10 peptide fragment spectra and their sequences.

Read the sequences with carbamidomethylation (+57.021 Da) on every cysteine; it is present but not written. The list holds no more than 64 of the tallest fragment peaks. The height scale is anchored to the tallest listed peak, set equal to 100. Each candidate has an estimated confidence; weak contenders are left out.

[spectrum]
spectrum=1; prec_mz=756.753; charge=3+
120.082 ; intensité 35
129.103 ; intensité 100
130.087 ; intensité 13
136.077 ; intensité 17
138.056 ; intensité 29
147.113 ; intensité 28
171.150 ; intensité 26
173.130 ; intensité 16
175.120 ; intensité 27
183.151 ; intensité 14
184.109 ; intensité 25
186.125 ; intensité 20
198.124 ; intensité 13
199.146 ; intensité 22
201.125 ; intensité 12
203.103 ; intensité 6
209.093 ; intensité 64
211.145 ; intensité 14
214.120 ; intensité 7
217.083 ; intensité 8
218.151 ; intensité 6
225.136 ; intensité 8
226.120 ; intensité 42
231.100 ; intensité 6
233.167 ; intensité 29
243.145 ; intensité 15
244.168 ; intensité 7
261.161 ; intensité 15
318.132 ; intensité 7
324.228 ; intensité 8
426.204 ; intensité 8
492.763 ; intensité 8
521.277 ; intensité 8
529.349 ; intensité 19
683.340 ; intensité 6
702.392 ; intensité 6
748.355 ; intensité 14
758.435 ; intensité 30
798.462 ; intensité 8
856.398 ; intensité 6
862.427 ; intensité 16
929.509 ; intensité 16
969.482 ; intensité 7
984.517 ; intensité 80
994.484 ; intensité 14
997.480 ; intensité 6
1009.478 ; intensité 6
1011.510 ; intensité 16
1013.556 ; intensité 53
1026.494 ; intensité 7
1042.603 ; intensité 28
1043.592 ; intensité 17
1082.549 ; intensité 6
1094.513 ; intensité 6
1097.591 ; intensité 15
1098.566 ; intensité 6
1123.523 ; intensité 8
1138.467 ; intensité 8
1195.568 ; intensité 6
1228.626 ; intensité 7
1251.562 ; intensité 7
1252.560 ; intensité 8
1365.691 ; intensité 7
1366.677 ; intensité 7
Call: NKPIILSHHMLPGLQQGQEK
Assignment confidence: probable
Fragment assignments: {"y1-H2O+": 129.103, "y1-NH3+": 130.087, "y1+": 147.113, "b2-H2O+": 225.136, "b2-NH3+": 226.120, "b2+": 243.145, "int. PII": 324.228, "y9++": 492.763, "y12++": 683.340, "y9+": 984.517, "y18++": 1013.556, "y10+": 1097.591, "y11+": 1228.626, "y12+": 1365.691}

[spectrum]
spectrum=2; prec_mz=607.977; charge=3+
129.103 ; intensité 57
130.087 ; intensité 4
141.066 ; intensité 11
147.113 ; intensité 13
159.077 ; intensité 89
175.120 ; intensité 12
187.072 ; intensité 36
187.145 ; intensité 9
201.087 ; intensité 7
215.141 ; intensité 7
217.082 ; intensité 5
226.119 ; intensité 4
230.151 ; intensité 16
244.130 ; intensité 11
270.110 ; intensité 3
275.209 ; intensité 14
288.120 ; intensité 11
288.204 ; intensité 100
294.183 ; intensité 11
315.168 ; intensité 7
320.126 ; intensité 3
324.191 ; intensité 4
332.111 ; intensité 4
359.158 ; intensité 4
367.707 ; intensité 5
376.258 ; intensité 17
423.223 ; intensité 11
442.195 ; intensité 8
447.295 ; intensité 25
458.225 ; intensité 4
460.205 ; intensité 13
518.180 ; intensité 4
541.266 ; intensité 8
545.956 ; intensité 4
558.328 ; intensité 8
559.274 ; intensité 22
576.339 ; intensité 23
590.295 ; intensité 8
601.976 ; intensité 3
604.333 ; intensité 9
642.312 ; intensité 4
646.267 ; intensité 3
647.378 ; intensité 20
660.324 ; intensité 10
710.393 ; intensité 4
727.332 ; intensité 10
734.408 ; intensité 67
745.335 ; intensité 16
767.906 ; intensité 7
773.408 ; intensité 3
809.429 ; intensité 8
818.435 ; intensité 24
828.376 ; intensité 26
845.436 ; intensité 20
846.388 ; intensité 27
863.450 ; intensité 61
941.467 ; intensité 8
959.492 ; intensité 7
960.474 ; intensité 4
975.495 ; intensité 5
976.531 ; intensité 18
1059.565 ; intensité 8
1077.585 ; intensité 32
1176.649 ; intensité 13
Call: DATDDKVTIESAEATKK
Assignment confidence: secure
Fragment assignments: {"y1-H2O+": 129.103, "y1-NH3+": 130.087, "y1+": 147.113, "a2+": 159.077, "b2+": 187.072, "int. TI-CO": 187.145, "int. AE": 201.087, "int. TI": 215.141, "int. TD": 217.082, "int. TK": 230.151, "int. DK": 244.130, "b3-H2O+": 270.110, "y2+": 275.209, "b3+": 288.120, "y6++": 324.191, "int. TDD": 332.111, "int. DDK": 359.158, "y7++": 367.707, "y3+": 376.258, "y8-H2O++": 423.223, "y4+": 447.295, "int. DDKV": 458.225, "int. TDDK": 460.205, "b5+": 518.180, "y15+++": 545.956, "y5-H2O+": 558.328, "y5+": 576.339, "precursor-H2O+++": 601.976, "b6+": 646.267, "y6+": 647.378, "y13++": 710.393, "b7-H2O+": 727.332, "y7+": 734.408, "b7+": 745.335, "y14++": 767.906, "y15-H2O++": 809.429, "y15++": 818.435, "b8-H2O+": 828.376, "y8-H2O+": 845.436, "b8+": 846.388, "y8+": 863.450, "b9-H2O+": 941.467, "y9+": 976.531, "y10-H2O+": 1059.565, "y10+": 1077.585, "y11+": 1176.649}

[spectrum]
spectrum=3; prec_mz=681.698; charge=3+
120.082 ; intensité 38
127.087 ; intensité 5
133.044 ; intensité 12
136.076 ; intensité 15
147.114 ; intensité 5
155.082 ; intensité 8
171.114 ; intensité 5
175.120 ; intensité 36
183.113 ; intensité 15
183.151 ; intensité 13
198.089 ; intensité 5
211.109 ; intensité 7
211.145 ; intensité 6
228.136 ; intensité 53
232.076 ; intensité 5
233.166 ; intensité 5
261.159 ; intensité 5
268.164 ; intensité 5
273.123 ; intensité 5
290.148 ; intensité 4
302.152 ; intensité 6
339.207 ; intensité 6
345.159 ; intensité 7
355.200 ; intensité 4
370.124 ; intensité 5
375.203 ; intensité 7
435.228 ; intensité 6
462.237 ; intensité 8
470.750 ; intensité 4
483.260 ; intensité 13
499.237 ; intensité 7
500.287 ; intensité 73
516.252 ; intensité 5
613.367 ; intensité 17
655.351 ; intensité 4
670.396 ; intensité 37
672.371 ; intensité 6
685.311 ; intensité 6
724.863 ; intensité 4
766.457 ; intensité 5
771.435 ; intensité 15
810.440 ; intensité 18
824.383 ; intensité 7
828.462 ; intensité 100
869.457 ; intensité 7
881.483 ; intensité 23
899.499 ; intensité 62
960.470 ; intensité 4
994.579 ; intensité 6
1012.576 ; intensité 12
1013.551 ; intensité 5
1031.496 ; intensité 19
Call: LNFSPLGACALAGTGLPIDR
Assignment confidence: secure
Fragment assignments: {"F immonium": 120.082, "C(cam) immonium": 133.044, "int. LG": 171.114, "y1+": 175.120, "int. PL-CO": 183.151, "b2-NH3+": 211.109, "int. PL": 211.145, "b2+": 228.136, "int. AC": 232.076, "y2-NH3+": 273.123, "y2+": 290.148, "int. PLGA": 339.207, "int. CAL": 345.159, "int. SPLG": 355.200, "b3+": 375.203, "b4+": 462.237, "y4-NH3+": 483.260, "int. PLGAC": 499.237, "y4+": 500.287, "y5+": 613.367, "b6-NH3+": 655.351, "y6+": 670.396, "b6+": 672.371, "y7+": 771.435, "y8-H2O+": 810.440, "y8+": 828.462, "y9-H2O+": 881.483, "y9+": 899.499, "b9+": 960.470, "y10-H2O+": 994.579, "y10+": 1012.576, "b10+": 1031.496}

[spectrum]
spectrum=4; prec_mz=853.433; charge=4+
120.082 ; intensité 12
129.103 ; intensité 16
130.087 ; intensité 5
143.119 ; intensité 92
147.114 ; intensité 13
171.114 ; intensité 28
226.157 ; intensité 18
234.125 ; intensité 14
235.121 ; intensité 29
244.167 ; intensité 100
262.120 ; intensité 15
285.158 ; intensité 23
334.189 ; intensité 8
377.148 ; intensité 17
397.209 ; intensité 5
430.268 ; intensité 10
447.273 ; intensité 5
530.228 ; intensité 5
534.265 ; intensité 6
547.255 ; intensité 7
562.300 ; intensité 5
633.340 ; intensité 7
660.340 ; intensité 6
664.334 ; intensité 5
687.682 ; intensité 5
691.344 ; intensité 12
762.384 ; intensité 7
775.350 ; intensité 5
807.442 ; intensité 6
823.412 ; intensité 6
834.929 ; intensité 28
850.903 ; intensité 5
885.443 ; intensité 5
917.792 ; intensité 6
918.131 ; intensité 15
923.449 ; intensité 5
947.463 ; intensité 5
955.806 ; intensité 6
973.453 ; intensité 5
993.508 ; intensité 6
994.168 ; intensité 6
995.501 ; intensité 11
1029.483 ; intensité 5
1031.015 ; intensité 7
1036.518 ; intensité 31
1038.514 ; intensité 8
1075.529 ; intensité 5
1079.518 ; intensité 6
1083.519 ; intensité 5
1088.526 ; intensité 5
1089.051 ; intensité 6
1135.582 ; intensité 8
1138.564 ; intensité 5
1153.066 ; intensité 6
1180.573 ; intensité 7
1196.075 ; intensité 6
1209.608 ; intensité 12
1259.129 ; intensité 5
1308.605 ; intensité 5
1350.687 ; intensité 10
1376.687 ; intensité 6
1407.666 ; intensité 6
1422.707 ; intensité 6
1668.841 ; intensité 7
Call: GINFDLPHVIEDAPSHPGIEHVGGDMFVSVPK
Assignment confidence: secure
Fragment assignments: {"F immonium": 120.082, "y1-H2O+": 129.103, "y1-NH3+": 130.087, "a2+": 143.119, "y1+": 147.114, "b2+": 171.114, "y2-H2O+": 226.157, "int. NF-CO": 234.125, "int. PH": 235.121, "y2+": 244.167, "int. NF": 262.120, "b3+": 285.158, "int. PHV": 334.189, "int. NFD": 377.148, "int. PGIE": 397.209, "y4+": 430.268, "int. LPHV": 447.273, "b5-NH3+": 530.228, "b5+": 547.255, "int. PGIEHV": 633.340, "b6+": 660.340, "y20+++": 687.682, "int. PHVIED": 691.344, "y7+": 807.442, "y16++": 834.929, "y25+++": 885.443, "y26+++": 917.792, "y26+++ iso1": 918.131, "b9+": 993.508, "y19++": 995.501, "y20++": 1031.015, "y10+": 1036.518, "y21-H2O++": 1079.518, "y21++": 1088.526, "y11+": 1135.582, "b21++": 1138.564, "y22++": 1153.066, "y23++": 1209.608, "y24++": 1259.129, "b12+": 1350.687, "y16+": 1668.841}

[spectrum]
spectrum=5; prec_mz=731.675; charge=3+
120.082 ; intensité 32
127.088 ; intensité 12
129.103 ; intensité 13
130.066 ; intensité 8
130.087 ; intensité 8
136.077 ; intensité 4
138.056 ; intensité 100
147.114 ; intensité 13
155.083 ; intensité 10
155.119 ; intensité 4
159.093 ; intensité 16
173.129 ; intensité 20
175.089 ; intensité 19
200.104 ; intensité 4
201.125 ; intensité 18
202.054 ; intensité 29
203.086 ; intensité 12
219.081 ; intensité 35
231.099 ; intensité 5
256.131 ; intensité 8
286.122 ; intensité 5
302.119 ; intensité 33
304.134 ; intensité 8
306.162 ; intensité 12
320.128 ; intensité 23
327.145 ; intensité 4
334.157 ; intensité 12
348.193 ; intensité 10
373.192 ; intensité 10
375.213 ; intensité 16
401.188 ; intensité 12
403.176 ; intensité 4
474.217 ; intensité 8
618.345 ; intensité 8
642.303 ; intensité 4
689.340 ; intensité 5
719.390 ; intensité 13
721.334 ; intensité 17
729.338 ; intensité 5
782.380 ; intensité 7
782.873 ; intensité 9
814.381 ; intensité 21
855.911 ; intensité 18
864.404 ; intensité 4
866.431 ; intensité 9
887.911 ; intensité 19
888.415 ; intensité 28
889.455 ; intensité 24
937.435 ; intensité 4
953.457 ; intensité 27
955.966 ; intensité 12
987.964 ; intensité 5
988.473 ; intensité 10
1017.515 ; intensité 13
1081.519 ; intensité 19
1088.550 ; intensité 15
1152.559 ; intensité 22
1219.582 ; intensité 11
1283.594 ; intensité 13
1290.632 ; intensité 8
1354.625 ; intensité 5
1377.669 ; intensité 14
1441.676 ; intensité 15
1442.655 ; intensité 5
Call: AM(+15.99)TVFWSAMAQSM(+15.99)TSRPMK
Assignment confidence: secure
Fragment assignments: {"F immonium": 120.082, "y1-H2O+": 129.103, "y1-NH3+": 130.087, "y1+": 147.114, "b2-CH4SO+": 155.083, "W immonium": 159.093, "int. TV-CO": 173.129, "int. AM-CO": 175.089, "int. AQ": 200.104, "int. TV": 201.125, "int. AM": 203.086, "b2+": 219.081, "b3-CH4SO+": 256.131, "b3-H2O+": 302.119, "int. FW-CO": 306.162, "b3+": 320.128, "int. FW": 334.157, "int. TVF": 348.193, "y3+": 375.213, "b4-H2O+": 401.188, "y5+": 618.345, "y11++": 642.303, "y13-CH4SO++": 689.340, "y6+": 719.390, "y13++": 721.334, "y14-CH4SO++": 782.380, "y14++": 814.381, "y15-CH4SO++": 855.911, "y7+": 866.431, "y15++": 887.911, "y15++ iso1": 888.415, "y8-CH4SO+": 889.455, "y16++": 937.435, "y8+": 953.457, "y17-CH4SO++": 955.966, "y17++": 987.964, "y17++ iso1": 988.473, "y9-CH4SO+": 1017.515, "y9+": 1081.519, "y10+": 1152.559, "y11+": 1283.594, "y12-CH4SO+": 1290.632, "y12+": 1354.625, "y13-CH4SO+": 1377.669, "y13+": 1441.676}

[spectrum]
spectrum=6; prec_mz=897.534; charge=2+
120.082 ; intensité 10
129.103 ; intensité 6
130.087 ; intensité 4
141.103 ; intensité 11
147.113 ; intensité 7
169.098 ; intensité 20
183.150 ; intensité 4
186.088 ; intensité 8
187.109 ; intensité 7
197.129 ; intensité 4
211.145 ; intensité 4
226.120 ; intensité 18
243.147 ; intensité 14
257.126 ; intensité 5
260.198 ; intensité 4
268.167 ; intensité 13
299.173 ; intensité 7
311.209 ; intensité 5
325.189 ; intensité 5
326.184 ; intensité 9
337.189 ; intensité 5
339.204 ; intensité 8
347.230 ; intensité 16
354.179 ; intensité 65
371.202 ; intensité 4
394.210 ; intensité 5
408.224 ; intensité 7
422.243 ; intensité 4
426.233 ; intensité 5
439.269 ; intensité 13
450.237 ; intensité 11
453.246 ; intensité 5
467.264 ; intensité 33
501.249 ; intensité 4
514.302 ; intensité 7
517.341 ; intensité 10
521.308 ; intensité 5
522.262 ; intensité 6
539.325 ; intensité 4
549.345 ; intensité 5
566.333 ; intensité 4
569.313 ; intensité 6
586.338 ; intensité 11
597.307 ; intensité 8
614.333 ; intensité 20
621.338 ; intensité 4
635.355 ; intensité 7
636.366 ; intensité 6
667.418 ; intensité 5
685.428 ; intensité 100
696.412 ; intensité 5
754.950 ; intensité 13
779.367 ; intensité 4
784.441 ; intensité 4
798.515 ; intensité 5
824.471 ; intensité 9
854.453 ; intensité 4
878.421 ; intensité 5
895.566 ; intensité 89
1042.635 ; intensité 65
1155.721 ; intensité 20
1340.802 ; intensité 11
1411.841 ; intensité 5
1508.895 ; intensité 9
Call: VSVPAGQIFPIPAGISLK
Assignment confidence: secure
Fragment assignments: {"F immonium": 120.082, "y1-H2O+": 129.103, "y1-NH3+": 130.087, "y1+": 147.113, "b2-H2O+": 169.098, "int. PI-CO": 183.150, "int. GQ": 186.088, "b2+": 187.109, "int. VP": 197.129, "int. PI": 211.145, "int. PAG": 226.120, "int. AGQ": 257.126, "y2+": 260.198, "b3-H2O+": 268.167, "int. GQI": 299.173, "int. VPAG": 325.189, "int. IPAG": 339.204, "y3+": 347.230, "int. PAGQ": 354.179, "int. PAGQI": 467.264, "y5+": 517.341, "int. PAGISL": 539.325, "int. PIPAGI": 549.345, "int. PAGQIF": 614.333, "b7-H2O+": 621.338, "y7-H2O+": 667.418, "y7+": 685.428, "y15++": 754.950, "y8+": 798.515, "y9+": 895.566, "y10+": 1042.635, "y11+": 1155.721, "y13+": 1340.802, "y14+": 1411.841, "y15+": 1508.895}

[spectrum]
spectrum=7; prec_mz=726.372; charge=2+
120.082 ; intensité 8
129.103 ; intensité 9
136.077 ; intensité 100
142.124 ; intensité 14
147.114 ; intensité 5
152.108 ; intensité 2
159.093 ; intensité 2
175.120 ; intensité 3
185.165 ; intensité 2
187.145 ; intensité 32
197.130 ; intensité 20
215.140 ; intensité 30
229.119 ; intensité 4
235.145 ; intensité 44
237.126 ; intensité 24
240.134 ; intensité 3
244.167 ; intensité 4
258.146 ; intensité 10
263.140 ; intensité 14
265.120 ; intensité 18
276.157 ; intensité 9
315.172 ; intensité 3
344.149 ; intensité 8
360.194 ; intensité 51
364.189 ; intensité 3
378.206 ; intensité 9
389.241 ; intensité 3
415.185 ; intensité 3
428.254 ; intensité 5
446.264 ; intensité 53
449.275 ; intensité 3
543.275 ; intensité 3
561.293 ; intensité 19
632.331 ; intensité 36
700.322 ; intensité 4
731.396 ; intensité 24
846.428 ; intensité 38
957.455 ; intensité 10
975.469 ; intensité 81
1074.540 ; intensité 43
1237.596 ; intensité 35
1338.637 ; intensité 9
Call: ITYVEDVADGLEK
Assignment confidence: secure
Fragment assignments: {"y1-H2O+": 129.103, "Y immonium": 136.077, "y1+": 147.114, "a2+": 187.145, "b2-H2O+": 197.130, "b2+": 215.140, "int. VE": 229.119, "int. YV-CO": 235.145, "int. TY-CO": 237.126, "y2-H2O+": 258.146, "int. YV": 263.140, "int. TY": 265.120, "y2+": 276.157, "int. VED": 344.149, "b3-H2O+": 360.194, "int. TYV": 364.189, "b3+": 378.206, "y3+": 389.241, "int. EDVA": 415.185, "y4-H2O+": 428.254, "y4+": 446.264, "y5-H2O+": 543.275, "y5+": 561.293, "y6+": 632.331, "y7+": 731.396, "y8+": 846.428, "y9-H2O+": 957.455, "y9+": 975.469, "y10+": 1074.540, "y11+": 1237.596, "y12+": 1338.637}

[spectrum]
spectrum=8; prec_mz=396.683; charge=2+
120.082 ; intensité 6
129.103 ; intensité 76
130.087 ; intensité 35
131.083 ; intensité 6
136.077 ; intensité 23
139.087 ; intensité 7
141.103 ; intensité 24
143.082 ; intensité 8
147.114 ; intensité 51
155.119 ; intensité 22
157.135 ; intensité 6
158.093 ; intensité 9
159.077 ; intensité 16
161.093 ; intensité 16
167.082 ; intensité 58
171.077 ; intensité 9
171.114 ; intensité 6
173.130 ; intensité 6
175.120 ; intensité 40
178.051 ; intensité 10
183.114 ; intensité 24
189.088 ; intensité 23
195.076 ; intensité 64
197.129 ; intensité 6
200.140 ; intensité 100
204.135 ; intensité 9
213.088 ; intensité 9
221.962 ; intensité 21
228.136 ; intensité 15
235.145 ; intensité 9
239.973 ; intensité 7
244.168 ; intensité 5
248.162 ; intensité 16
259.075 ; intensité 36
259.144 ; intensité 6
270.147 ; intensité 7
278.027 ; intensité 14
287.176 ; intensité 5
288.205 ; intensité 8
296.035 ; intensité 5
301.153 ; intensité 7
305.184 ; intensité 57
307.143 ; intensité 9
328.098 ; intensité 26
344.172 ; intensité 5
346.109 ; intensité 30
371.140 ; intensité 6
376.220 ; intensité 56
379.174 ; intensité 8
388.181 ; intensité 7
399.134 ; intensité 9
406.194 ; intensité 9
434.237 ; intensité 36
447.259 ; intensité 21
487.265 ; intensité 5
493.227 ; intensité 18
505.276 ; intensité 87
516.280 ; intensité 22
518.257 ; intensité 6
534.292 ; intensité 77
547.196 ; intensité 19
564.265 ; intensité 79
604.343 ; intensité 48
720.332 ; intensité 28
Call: (-17.03)-QM(+15.99)SAAGTK
Assignment confidence: secure
Fragment assignments: {"y1-H2O+": 129.103, "y1-NH3+": 130.087, "y1+": 147.114, "b2-CH4SO+": 195.076, "y2+": 248.162, "b2+": 259.075, "y3-H2O+": 287.176, "int. AAGT": 301.153, "y3+": 305.184, "b3-H2O+": 328.098, "b3+": 346.109, "y4+": 376.220, "b4-H2O+": 399.134, "y5+": 447.259, "y6-H2O+": 516.280, "y6+": 534.292}

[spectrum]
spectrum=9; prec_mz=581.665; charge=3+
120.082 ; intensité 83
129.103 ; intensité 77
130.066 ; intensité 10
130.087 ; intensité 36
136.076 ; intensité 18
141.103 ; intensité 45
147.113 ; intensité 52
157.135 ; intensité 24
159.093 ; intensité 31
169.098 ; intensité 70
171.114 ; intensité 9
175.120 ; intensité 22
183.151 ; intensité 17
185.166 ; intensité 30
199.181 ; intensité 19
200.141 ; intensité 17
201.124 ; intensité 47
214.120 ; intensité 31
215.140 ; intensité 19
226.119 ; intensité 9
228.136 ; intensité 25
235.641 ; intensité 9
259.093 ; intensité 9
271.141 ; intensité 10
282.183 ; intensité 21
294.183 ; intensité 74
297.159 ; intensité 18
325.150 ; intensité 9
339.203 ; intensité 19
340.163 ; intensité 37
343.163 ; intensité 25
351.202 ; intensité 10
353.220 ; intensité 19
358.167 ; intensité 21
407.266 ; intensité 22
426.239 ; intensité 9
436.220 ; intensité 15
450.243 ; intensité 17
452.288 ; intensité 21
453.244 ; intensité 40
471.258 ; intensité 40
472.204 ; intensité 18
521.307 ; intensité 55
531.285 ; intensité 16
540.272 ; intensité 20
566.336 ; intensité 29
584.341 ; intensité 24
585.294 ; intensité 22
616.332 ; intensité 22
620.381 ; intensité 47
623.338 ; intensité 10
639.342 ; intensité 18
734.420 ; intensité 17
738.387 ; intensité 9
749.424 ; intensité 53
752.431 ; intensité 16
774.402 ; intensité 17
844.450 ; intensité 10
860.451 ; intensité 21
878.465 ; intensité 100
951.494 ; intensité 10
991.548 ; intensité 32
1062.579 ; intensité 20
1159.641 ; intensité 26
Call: IGVNSIPAIEEVNIFK
Assignment confidence: secure
Fragment assignments: {"F immonium": 120.082, "y1-H2O+": 129.103, "y1-NH3+": 130.087, "int. PA-CO": 141.103, "y1+": 147.113, "int. PA": 169.098, "b2+": 171.114, "int. NI-CO": 200.141, "int. SI": 201.124, "int. VN": 214.120, "int. NI": 228.136, "int. EE": 259.093, "int. GVN": 271.141, "int. IPA": 282.183, "y2+": 294.183, "int. EVN-H2O": 325.150, "int. EVN": 343.163, "y3+": 407.266, "b5-H2O+": 453.244, "b5+": 471.258, "int. EEVN": 472.204, "y4+": 521.307, "int. PAIEE": 540.272, "b6-H2O+": 566.336, "b6+": 584.341, "y5+": 620.381, "b8-H2O+": 734.420, "y6+": 749.424, "b8+": 752.431, "y7-H2O+": 860.451, "y7+": 878.465, "y8+": 991.548, "y9+": 1062.579, "y10+": 1159.641}

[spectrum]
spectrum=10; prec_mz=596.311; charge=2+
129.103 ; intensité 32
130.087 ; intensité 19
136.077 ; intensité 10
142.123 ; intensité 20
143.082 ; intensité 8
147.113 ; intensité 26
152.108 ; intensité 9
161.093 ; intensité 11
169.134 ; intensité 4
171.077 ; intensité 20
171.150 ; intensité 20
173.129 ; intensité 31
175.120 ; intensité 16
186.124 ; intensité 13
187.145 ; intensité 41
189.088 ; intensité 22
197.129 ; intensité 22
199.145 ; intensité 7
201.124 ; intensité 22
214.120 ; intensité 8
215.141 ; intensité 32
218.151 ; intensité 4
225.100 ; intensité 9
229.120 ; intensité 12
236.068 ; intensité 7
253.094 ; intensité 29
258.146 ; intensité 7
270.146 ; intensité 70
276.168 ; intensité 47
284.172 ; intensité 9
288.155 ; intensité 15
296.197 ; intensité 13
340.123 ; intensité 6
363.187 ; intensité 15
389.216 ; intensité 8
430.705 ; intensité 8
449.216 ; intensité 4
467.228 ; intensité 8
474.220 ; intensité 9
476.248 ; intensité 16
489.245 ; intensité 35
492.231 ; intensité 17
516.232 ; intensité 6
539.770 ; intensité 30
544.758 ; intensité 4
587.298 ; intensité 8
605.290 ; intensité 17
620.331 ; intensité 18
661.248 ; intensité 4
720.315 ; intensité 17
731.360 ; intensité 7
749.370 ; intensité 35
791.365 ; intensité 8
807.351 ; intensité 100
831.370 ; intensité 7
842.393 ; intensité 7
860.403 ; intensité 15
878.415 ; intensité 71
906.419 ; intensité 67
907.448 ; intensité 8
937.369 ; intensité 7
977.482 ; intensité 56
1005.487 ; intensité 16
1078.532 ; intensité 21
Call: LTVEEKESEK
Assignment confidence: secure
Fragment assignments: {"y1-H2O+": 129.103, "y1-NH3+": 130.087, "y1+": 147.113, "a2+": 187.145, "b2-H2O+": 197.129, "b2+": 215.141, "y2-H2O+": 258.146, "b3-H2O+": 296.197, "y3+": 363.187, "y7-H2O++": 430.705, "y4-H2O+": 474.220, "y8++": 489.245, "y4+": 492.231, "int. EEKE": 516.232, "y9++": 539.770, "y5+": 620.331, "y6-H2O+": 731.360, "y6+": 749.370, "y7-H2O+": 860.403, "y7+": 878.415, "y8+": 977.482, "y9+": 1078.532}

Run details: The biological source of the sample is Arabidopsis thaliana. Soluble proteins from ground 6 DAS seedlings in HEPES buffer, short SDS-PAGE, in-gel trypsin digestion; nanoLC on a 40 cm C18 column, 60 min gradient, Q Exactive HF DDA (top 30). The peptides result from digestion with trypsin.